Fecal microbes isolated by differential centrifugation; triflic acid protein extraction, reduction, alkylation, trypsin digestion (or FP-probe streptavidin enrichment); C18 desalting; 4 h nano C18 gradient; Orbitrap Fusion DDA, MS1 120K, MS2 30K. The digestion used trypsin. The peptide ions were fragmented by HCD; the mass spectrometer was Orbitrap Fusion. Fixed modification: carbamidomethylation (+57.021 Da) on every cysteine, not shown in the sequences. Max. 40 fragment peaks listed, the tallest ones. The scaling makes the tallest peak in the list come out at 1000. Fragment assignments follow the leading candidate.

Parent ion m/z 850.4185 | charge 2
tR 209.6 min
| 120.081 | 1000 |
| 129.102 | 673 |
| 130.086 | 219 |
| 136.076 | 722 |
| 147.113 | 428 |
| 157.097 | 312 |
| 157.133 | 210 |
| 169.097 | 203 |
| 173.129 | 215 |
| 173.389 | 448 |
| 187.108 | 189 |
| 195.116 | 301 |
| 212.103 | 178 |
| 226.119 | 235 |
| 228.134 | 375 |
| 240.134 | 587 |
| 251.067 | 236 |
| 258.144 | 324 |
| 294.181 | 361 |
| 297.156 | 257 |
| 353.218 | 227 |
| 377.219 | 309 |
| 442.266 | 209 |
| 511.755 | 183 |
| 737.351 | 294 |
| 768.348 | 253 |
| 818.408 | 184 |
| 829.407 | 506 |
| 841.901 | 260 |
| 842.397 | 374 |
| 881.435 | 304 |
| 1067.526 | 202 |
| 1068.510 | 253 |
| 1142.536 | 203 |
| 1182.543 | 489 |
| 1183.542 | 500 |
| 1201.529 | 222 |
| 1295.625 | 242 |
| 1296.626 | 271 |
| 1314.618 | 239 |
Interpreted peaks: immonium F at 120.081, b3-H2O at 240.134, y10 M+1 at 1183.542, y10 at 1182.543, p-NH3 2+ M+1 at 842.397, b3 at 258.144, y8 at 881.435, y11 M+1 at 1296.626, p-NH3 2+ at 841.901, y7 at 768.348, y11 at 1295.625, b2-H2O at 169.097, b2 at 187.108
Peptide candidates:
1. VSAFIDWIEETIAS[Dehydrated]H	30%
2. VSAFIDWIE[Dehydrated]ETIASH	25%
3. VSAFIDWIEE[Dehydrated]TIASH	20%
4. VSAFIDWIEET[Dehydrated]IASH	10%